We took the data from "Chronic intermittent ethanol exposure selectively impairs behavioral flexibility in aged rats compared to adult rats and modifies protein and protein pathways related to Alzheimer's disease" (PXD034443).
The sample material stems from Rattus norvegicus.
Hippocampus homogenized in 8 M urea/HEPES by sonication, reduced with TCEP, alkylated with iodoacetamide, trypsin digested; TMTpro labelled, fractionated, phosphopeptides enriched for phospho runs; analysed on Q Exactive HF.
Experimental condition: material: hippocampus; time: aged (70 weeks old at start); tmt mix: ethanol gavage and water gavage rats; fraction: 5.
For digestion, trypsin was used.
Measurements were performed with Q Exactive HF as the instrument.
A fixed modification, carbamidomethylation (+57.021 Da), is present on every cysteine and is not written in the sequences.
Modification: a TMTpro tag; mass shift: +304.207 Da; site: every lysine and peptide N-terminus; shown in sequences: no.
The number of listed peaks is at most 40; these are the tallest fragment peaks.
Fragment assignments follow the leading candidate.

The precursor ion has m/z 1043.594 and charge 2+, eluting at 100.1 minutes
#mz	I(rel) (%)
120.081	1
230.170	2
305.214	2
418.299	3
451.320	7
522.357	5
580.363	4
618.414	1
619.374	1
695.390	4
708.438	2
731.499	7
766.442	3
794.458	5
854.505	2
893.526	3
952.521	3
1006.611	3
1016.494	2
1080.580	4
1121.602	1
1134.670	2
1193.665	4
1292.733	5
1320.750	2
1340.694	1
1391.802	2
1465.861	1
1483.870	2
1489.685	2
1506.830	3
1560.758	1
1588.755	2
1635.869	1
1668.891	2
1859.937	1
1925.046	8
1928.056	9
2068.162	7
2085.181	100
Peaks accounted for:
ion	m/z
y1 +K	451.32
y2 +E	580.36
y3 +D	695.39
y4 +V	794.46
y5 +V	893.53
y6 +L	1006.61
y7 +Q	1134.67
y8 +W	1320.75
y11 +SNF	1668.89
b1 +L	418.30
b3 +SN	619.37
b4 +F	766.44
b5 +W	952.52
b6 +Q	1080.58
b7 +L	1193.67
b8 +V	1292.73
b9 +V	1391.80
b10 +D	1506.83
b11 +E	1635.87
imm F	120.08
intact tag	305.21
First choice: LSNFWQLVVDEK, confident
Calculated mass: 2085.1756 Da; Intensity explained: 29%; Backbone bonds with an ion: 10 of 11; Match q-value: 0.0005; Protein match: Stalled ribosome sensor GCN1 (Gcn1, F1LRI5); Protein positions: 510-521; Observed mass: 2085.173 Da; Order not shown by the fragments: S2-N3